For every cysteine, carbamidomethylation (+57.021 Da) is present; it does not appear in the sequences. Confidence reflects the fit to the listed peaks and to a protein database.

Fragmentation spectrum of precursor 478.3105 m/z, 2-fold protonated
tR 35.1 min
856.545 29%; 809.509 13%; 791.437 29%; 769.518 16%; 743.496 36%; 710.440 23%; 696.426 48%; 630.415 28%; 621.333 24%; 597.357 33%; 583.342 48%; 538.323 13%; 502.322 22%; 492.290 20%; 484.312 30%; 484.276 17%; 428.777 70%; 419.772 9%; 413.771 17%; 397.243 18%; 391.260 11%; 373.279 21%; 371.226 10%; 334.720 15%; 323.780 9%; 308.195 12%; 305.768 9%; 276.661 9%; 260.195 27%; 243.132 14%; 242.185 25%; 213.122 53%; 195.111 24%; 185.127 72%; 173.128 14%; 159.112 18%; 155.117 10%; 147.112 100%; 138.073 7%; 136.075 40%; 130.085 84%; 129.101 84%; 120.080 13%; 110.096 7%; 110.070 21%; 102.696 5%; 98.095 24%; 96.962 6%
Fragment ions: no ion series assigned
Candidates: no confident match

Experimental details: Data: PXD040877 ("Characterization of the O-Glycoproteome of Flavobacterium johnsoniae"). The analysed material came from Flavobacterium johnsoniae UW101. Conditions of this sample: strain: UW101; material: soluble fraction; extract: SDS-PAGE gel bands, trypsin digest. The enzyme used for digestion was trypsin. The instrument in this experiment was Orbitrap Fusion Lumos.